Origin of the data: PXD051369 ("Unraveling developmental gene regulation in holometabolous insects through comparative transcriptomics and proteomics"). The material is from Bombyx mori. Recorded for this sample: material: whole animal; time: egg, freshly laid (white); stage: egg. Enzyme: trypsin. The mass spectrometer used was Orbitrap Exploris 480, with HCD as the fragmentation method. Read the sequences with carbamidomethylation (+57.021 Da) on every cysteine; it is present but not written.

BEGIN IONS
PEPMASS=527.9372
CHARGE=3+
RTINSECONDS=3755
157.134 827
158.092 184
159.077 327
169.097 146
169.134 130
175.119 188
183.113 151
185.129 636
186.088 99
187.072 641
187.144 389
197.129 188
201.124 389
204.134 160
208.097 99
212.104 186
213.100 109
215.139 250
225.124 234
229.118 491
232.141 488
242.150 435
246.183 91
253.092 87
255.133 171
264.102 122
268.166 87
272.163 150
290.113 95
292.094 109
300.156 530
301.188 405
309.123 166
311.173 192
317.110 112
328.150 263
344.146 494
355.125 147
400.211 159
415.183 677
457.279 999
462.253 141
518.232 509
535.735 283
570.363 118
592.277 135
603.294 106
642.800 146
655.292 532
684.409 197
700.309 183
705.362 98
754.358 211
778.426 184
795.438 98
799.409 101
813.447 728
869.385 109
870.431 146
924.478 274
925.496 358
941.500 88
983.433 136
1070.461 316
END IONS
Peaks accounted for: 175.119 [y1 +R]; 232.141 [y2 +G]; 518.232 [y5 +GND]; 655.292 [y6 +H]; 328.150 [y6++]; 754.358 [y7 +V]; 869.385 [y8 +D]; 983.433 [y9 +N]; 1070.461 [y10 +S]; 535.735 [y10++]; 592.277 [y11++ +L]; 642.800 [y12++ +T]; 185.129 [b2 +LA]; 158.092 [y1-NH3]; 157.134 [a2]; 317.110 [int(SND)]
Sequence: LALTLSNDVHGNDGR
Certainty: 99%
Competing matches: -
Modified residues: none; Calculated mass: 1580.7907 Da; Error: -0.6 ppm; Explained intensity: 30%; Backbone bonds with an ion: 11 of 14; Termini: one end was not made by the enzyme; Residues whose order the peaks leave open: L1-A2, G11-D13